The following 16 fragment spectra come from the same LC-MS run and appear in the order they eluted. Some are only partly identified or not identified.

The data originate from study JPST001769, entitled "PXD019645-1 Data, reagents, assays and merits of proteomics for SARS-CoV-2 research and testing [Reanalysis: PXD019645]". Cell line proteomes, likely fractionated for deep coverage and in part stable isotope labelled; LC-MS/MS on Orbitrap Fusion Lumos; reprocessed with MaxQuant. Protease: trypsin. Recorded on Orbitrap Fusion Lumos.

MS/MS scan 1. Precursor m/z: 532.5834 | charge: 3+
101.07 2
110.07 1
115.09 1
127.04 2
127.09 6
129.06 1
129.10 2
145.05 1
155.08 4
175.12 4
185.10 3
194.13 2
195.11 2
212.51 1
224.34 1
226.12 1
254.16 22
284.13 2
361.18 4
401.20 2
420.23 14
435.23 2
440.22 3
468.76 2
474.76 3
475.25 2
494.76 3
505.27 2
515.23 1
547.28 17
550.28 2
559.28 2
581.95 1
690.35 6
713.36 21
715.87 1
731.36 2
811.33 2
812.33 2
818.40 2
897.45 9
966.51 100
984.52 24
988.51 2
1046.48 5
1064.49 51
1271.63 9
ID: no reliable match

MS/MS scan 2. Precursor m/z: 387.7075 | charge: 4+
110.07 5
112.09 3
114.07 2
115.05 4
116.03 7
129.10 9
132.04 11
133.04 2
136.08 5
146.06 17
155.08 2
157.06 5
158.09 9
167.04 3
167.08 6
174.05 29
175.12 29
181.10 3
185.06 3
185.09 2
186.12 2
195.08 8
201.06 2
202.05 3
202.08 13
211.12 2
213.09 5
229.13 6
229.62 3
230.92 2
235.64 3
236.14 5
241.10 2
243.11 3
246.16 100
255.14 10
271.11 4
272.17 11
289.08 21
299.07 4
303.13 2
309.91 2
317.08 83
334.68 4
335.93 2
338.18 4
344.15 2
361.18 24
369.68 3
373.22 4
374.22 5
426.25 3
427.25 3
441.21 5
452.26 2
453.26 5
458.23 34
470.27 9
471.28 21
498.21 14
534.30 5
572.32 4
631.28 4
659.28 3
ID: no peptide assigned

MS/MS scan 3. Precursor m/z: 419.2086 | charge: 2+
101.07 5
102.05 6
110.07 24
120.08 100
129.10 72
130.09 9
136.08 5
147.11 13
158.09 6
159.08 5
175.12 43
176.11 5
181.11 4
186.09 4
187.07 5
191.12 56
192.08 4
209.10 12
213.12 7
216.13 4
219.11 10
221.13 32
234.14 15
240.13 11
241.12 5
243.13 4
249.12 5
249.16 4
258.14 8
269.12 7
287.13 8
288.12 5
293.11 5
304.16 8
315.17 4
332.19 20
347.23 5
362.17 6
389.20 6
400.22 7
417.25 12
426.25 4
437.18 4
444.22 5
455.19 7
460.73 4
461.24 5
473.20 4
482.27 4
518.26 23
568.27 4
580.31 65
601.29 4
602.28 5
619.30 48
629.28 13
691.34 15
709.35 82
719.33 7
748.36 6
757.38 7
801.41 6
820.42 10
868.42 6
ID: AFTGEGQK (0.90)
Formula: C36H56N10O13; Calculated mass: 836.4028 Da
Fragment ions: 101.07 is Imm-Q | 102.05 is Imm-E | 120.08 is Imm-F | 129.10 is y1-H2O | 130.09 is y1-NH3 | 147.11 is y1 | 191.12 is a2 | 219.11 is b2 | 258.14 is y2-NH3 | 288.12 is internal-TGE | 315.17 is y3-NH3 | 332.19 is y3 | 461.24 is y4 | 518.26 is y5 | 601.29 is y6-H2O | 602.28 is y6-NH3 | 619.30 is y6 | 748.36 is y7-H2O

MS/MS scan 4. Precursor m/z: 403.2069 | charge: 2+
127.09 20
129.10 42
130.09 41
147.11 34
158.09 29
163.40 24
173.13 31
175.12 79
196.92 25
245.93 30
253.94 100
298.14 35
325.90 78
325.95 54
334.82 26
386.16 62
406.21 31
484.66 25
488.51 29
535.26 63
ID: unassigned

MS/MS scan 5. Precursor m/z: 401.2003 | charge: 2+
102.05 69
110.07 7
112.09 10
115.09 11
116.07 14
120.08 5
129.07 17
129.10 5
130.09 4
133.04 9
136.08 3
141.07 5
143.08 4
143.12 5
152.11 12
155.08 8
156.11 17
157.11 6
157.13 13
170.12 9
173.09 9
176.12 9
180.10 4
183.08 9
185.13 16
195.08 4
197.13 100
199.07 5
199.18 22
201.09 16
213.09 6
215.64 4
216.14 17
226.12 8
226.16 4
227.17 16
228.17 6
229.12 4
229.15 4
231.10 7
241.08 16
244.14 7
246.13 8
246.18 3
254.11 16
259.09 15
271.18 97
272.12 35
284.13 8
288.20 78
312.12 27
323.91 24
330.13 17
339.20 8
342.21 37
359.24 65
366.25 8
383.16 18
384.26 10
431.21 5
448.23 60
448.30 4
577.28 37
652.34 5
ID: not identified

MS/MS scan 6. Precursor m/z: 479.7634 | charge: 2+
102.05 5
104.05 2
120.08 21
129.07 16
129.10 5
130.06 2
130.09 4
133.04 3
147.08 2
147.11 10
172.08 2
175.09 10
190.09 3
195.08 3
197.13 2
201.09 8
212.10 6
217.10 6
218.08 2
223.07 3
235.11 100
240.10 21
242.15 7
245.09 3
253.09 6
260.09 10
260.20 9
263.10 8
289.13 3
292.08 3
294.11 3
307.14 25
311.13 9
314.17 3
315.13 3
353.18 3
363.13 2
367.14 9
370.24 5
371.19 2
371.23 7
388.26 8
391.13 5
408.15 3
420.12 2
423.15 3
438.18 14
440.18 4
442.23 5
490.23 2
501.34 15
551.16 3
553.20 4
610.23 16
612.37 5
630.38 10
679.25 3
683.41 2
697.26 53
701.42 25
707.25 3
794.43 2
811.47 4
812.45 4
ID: EQAEIQIK (0.98)
Formula: C41H71N11O15; Calculated mass: 957.5131 Da
Fragment ions: 102.05 is a1 | 129.10 is y1-H2O | 130.09 is y1-NH3 | 147.11 is y1 | 240.10 is b2-H2O | 260.20 is y2 | 311.13 is b3-H2O | 314.17 is internal-AEI | 353.18 is internal-EIQ-H2O | 370.24 is y3-H2O | 371.19 is internal-EIQ | 371.23 is y3-NH3 | 388.26 is y3 | 440.18 is b4-H2O | 442.23 is internal-QAEI | 501.34 is y4 | 612.37 is y5-H2O | 630.38 is y5 | 683.41 is y6-H2O | 701.42 is y6 | 811.47 is y7-H2O | 812.45 is y7-NH3

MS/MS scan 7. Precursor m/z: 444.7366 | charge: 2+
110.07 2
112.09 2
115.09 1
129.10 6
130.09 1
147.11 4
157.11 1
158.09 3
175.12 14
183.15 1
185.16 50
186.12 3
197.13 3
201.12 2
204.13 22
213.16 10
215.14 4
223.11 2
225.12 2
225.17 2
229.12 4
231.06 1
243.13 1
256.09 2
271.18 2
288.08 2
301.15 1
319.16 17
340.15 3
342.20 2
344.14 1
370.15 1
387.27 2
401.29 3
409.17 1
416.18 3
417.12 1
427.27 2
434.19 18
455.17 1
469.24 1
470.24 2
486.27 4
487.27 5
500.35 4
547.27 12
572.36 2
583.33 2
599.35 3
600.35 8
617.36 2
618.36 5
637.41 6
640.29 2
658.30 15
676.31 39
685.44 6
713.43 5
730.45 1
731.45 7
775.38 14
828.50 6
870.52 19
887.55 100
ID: no peptide assigned

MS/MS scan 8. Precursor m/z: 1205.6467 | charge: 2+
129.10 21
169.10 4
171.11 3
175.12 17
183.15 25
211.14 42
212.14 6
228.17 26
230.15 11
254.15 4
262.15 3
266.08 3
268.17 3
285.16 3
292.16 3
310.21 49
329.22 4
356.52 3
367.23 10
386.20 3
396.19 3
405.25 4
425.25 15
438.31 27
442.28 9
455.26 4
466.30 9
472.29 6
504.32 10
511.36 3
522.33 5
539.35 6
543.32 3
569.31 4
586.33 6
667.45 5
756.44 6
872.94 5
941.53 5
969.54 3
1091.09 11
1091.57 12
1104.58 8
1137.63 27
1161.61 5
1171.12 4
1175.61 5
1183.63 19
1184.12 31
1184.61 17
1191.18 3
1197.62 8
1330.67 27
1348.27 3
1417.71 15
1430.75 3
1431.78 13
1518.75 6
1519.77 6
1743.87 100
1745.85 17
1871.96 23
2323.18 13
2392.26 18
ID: unassigned

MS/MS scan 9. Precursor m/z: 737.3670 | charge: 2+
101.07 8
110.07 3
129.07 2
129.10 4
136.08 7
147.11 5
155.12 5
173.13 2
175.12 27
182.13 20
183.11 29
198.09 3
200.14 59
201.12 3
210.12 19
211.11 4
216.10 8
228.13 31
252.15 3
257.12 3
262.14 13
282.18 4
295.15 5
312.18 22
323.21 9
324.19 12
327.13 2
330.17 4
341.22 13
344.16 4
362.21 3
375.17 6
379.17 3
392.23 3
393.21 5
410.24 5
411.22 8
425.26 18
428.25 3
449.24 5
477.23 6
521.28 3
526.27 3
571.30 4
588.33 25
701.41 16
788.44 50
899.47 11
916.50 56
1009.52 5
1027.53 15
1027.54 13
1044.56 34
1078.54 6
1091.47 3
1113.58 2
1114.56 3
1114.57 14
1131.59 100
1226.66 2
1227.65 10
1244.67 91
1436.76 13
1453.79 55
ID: unassigned
Seems to contain ions of: QVLSQQSLYLHR, charge 2, m/z 736.40; its peaks: 175.12 is y1 | 228.13 is b2 | 312.18 is y2 | 341.22 is b3 | 425.26 is y3 | 428.25 is b4 | 588.33 is y4 | 701.41 is y5 | 788.44 is y6 | 916.50 is y7 | 1044.56 is y8 | 1131.59 is y9 | 1244.67 is y10

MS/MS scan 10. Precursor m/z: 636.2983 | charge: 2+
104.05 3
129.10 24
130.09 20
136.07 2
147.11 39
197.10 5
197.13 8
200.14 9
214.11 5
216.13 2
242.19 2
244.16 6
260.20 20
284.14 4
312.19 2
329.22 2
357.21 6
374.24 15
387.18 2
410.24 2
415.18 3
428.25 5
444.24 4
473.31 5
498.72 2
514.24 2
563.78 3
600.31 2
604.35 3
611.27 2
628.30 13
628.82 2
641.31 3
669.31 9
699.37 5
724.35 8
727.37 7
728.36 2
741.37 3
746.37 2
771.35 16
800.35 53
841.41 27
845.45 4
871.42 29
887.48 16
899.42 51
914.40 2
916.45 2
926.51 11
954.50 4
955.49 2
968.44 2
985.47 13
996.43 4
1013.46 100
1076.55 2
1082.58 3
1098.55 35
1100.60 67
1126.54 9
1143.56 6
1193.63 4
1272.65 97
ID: unknown
Seems to contain ions of: GDGRPWMVNIK, charge 2, m/z 636.83; its peaks: 147.11 is y1 | 260.20 is y2 | 374.24 is y3 | 473.31 is y4 | 604.35 is y5 | 669.31 is b6 | 800.35 is b7 | 887.48 is y7 | 899.42 is b8 | 1013.46 is b9 | 1100.60 is y9 | 1126.54 is b10

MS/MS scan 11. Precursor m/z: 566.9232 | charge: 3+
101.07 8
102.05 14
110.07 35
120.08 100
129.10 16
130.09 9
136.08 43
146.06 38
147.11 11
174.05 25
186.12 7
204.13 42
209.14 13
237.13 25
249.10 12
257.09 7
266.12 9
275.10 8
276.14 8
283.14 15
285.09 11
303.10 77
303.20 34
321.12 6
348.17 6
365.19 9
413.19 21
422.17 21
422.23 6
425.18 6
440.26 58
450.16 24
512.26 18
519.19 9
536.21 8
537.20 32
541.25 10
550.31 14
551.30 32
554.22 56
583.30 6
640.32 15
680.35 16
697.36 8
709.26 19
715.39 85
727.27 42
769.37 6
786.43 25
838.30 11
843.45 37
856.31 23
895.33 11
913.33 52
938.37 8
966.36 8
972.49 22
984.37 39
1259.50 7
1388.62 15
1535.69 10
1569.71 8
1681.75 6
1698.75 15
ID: no confident match

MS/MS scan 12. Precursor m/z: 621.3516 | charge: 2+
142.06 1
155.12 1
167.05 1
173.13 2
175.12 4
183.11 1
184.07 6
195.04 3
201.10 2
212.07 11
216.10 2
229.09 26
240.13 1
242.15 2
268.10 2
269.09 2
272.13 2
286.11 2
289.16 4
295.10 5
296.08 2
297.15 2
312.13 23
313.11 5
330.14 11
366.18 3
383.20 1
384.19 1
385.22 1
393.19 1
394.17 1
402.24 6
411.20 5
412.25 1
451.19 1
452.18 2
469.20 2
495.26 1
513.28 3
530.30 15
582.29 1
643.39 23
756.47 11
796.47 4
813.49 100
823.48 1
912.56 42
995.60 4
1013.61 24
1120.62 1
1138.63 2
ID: unknown

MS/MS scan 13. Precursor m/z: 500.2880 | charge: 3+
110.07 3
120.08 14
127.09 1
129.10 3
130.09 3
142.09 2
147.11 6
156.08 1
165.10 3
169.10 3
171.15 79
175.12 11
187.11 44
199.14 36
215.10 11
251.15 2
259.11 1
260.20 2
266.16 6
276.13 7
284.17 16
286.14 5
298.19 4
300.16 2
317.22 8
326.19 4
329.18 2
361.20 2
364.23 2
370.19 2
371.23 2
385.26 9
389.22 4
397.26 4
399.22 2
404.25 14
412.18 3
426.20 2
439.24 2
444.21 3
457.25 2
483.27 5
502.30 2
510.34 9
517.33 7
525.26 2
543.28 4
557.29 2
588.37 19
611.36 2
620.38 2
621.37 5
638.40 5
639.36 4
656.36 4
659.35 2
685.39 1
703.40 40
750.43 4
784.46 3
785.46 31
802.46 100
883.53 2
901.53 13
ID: unassigned

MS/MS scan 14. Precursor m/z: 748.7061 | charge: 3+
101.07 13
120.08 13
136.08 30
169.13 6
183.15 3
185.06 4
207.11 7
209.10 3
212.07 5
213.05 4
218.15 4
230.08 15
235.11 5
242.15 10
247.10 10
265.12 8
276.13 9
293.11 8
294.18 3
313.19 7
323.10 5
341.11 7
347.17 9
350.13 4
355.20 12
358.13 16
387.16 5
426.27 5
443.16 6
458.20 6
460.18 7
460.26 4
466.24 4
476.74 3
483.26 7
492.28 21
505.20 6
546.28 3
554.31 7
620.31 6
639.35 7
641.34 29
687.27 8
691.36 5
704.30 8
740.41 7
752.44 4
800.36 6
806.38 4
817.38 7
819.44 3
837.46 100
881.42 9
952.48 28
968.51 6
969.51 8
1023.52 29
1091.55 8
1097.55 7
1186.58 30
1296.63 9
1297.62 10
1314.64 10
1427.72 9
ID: not identified

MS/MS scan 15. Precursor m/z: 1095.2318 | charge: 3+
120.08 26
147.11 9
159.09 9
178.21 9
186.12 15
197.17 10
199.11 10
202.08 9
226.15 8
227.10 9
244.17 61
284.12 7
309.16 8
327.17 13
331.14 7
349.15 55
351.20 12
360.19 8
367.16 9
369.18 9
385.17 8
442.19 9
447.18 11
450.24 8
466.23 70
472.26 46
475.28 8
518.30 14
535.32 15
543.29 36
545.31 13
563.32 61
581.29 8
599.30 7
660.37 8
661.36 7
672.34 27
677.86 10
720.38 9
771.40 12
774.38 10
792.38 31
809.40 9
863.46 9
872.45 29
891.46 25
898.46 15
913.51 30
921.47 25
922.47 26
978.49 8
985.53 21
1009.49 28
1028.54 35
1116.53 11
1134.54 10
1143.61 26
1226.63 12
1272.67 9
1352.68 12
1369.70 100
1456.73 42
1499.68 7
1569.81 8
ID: no confident match

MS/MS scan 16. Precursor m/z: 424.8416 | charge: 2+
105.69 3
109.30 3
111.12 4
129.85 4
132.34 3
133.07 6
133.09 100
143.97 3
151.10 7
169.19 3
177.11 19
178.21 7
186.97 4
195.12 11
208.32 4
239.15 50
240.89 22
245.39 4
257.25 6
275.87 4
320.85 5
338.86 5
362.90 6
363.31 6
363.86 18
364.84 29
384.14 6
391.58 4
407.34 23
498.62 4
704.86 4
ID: unassigned